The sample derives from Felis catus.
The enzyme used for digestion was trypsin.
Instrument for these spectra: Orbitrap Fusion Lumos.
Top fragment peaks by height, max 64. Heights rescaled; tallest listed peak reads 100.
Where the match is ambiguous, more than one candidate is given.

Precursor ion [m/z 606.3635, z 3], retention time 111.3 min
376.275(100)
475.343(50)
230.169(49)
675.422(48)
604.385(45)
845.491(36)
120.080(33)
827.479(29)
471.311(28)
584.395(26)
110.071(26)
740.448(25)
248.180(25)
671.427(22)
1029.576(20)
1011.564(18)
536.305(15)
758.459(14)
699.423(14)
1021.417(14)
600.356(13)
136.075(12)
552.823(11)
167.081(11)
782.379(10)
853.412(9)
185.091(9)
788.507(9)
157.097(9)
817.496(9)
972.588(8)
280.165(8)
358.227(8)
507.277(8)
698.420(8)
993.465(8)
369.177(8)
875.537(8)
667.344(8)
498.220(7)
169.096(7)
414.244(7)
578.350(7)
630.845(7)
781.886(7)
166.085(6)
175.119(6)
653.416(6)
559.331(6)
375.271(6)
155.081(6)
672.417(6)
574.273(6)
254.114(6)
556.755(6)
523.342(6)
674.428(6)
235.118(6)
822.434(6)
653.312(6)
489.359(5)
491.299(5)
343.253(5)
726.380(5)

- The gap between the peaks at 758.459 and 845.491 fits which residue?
  For a gap of 87.032, the match is serine (S), with residue mass 87.032.

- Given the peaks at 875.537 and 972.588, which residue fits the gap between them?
  The difference is 97.051, which corresponds to proline (P), residue mass 97.053.

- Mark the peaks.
  376.275 → y(1)
475.343 → y(2)
604.385 → y(3)
675.422 → y(4)
788.507 → y(5)
875.537 → y(6)
972.588 → y(7)
358.227 → b(2)
471.311 → b(3)
584.395 → b(4)
671.427 → b(5)
758.459 → b(6)
845.491 → b(7)
1029.576 → b(9)
653.416 → b(5)-H2O
740.448 → b(6)-H2O
827.479 → b(7)-H2O
1011.564 → b(9)-H2O
817.496 → a(7)
600.356 → precursor-H2O+++
157.097 → int SP-CO
167.081 → int SP-H2O
185.091 → int SP
230.169 → intact tag

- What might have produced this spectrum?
  #1 (+229.16)-GAILSSSPSLAEVK(+229.16) - 99%

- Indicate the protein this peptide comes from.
  Histone deacetylase domain-containing protein (HDAC6, A0ABI7WAT4), residues 39 to 52.